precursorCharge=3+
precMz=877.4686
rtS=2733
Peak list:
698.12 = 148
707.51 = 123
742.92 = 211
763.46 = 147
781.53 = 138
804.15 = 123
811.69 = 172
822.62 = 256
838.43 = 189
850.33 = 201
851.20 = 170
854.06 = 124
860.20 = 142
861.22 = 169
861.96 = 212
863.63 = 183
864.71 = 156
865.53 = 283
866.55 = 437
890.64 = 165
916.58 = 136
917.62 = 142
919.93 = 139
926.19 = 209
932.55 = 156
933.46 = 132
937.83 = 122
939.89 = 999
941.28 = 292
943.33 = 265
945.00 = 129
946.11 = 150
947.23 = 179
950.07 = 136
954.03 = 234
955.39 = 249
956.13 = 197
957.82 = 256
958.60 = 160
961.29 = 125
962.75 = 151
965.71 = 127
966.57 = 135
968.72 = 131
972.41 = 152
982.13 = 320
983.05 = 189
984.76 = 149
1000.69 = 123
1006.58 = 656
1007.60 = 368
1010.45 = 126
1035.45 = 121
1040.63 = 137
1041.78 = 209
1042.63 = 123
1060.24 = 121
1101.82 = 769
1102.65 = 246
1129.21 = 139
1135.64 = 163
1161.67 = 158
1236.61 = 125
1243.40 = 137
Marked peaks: 707.51 y6, 838.43 y7, 1006.58 y9, 1135.64 y10, 1236.61 y11, 982.13 y18(2+), 1101.82 y21(2+), 781.53 b8, 698.12 b14(2+), 962.75 b19(2+), 1129.21 b22(2+), 1007.60 y9 isotope
Proposed sequence: EISVPAAISAWLGVTEPAMYGINLK (confidence 0.90)
PTMs: none
Calculated monoisotopic mass: 2629.3826 Da
Matched intensity: 25%
Bond coverage: 9 of 24

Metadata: The peptides result from digestion with trypsin. Fragmentation method: CID. Fragment m/z values are accurate only to about 0.5.